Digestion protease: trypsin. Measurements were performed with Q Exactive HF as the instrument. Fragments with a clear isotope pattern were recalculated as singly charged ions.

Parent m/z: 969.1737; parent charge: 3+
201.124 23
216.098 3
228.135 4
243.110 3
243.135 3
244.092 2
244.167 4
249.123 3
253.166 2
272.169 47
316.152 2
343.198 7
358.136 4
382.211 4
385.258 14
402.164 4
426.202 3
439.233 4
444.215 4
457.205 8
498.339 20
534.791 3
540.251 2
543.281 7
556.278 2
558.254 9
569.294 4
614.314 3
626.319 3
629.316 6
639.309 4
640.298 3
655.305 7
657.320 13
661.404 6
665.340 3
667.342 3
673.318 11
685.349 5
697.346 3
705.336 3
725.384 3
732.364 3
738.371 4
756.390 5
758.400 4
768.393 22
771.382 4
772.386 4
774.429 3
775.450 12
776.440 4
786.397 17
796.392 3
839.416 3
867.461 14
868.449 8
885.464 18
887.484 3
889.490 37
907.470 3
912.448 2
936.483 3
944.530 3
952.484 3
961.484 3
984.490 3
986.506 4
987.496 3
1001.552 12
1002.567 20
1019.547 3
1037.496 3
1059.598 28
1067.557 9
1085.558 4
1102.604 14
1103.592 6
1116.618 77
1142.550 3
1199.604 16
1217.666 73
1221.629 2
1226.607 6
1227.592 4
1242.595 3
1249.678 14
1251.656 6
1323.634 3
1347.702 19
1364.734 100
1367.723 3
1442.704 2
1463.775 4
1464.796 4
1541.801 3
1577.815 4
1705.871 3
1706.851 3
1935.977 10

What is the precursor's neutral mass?
The value is 2904.499 Da, the product of (m/z − 1.00728) and 3.

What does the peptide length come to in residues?
29 residues in total.

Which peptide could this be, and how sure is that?
SIAAGGTDIVTVDGANVFTGGLNNYLLRP - 0.99

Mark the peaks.
272.169 is y2 +RP | 385.258 is y3 +L | 498.339 is y4 +L | 661.404 is y5 +Y | 775.450 is y6 +N | 889.490 is y7 +N | 1002.567 is y8 +L | 1059.598 is y9 +G | 1116.618 is y10 +G | 1217.666 is y11 +T | 1364.734 is y12 +F | 1463.775 is y13 +V | 1577.815 is y14 +N | 1705.871 is y16 +GA | 201.124 is b2 +SI | 343.198 is b4 +AA | 673.318 is b8 | 786.397 is b9 +I | 885.464 is b10 +V | 986.506 is b11 +T | 1442.704 is b16 | 1541.801 is b17 +V | 1347.702 is y12-NH3 | 382.211 is b5-H2O | 439.233 is b6-H2O | 655.305 is b8-H2O | 768.393 is b9-H2O | 867.461 is b10-H2O | 1067.557 is b12-H2O | 244.167 is a3 | 758.400 is a9 | 216.098 is int GGT | 228.135 is int LN | 243.110 is int GAN | 244.092 is int DGA | 249.123 is int FT | 316.152 is int TVD | 358.136 is int DGAN

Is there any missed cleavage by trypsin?
No.

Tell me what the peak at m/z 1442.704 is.
Peak m/z 1442.704 -> b16: the first 16 residues (SIAAGGTDIVTVDGAN), charge 1+.